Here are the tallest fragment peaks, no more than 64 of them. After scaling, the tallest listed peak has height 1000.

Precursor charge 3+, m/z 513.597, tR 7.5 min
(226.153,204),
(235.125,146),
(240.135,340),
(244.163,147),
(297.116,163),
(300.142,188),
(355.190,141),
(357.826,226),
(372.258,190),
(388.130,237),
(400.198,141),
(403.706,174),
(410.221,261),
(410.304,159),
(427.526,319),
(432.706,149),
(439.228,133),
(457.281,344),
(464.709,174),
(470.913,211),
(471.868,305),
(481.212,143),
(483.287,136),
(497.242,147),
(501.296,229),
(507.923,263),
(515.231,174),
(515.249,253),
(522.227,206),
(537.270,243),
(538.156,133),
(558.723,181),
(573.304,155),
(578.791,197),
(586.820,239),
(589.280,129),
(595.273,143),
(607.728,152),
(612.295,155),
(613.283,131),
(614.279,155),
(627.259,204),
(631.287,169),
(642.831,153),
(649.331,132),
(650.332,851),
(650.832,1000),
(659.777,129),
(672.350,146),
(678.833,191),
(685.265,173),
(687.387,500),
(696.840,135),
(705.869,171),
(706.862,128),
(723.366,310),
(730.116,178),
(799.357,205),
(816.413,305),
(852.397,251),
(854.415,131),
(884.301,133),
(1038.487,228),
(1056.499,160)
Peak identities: y2 +PK 244.16; y3 +K 372.26; y4 +E 501.30; y5 +W 687.39; y6 +E 816.41; y10^2+ 650.33; b2 +[-18.0106]-EK 240.14; b6 723.37; b7 +E 852.40; b8 +W 1038.49; b11^2+ +EKP 696.84; y2-H2O 226.15; y4-H2O 483.29; y6-NH3^2+ 400.20; y8-H2O 1056.50; y11-NH3^2+ 705.87; p-NH3^3+ 507.92; internal EEE 388.13; internal PKEEE 613.28; internal PKEEEW 799.36; y10^2+ 13C 650.83
Assignment: [-18.0106]-EKPKEEEWEKPK (confidence 0.65)
Precursor neutral mass: 1537.769 Da

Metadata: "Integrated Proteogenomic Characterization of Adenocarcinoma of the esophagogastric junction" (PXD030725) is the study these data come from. Source organism: Homo sapiens. Protein cleavage by trypsin. Instrument = autoflex.